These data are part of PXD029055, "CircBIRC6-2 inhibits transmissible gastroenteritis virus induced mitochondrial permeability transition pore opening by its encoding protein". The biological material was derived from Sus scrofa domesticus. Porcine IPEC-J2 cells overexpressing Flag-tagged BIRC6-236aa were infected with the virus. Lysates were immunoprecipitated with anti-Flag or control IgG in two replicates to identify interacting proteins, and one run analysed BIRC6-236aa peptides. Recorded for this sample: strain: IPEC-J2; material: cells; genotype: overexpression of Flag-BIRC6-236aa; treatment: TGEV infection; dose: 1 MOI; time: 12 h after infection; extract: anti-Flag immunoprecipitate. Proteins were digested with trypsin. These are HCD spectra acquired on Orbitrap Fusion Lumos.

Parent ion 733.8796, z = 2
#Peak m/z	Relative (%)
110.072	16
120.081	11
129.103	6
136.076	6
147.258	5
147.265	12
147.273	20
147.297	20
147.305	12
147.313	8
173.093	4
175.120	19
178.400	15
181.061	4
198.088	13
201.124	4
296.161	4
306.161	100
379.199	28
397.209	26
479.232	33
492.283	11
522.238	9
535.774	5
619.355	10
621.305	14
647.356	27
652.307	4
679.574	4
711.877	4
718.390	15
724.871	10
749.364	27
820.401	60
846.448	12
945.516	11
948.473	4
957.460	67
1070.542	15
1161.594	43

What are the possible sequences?
(-17.03)-QIATLHAQVTDMR (prob. 0.99)

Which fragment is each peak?
110.072 -> H immonium, 173.093 -> internal-AT, 175.120 -> y1, 201.124 -> internal-VT, 296.161 -> b3, 306.161 -> y2, 379.199 -> b4-H2O, 397.209 -> b4, 479.232 -> y8^2, 492.283 -> b5-H2O, 522.238 -> y4, 535.774 -> y9^2, 619.355 -> a6, 621.305 -> y5, 647.356 -> b6, 718.390 -> b7, 724.871 -> p-H2O^2, 749.364 -> y6, 820.401 -> y7, 846.448 -> b8, 945.516 -> b9, 957.460 -> y8, 1070.542 -> y9, 1161.594 -> b11

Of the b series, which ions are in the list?
b3, b4, b6, b7, b8, b9 and b11.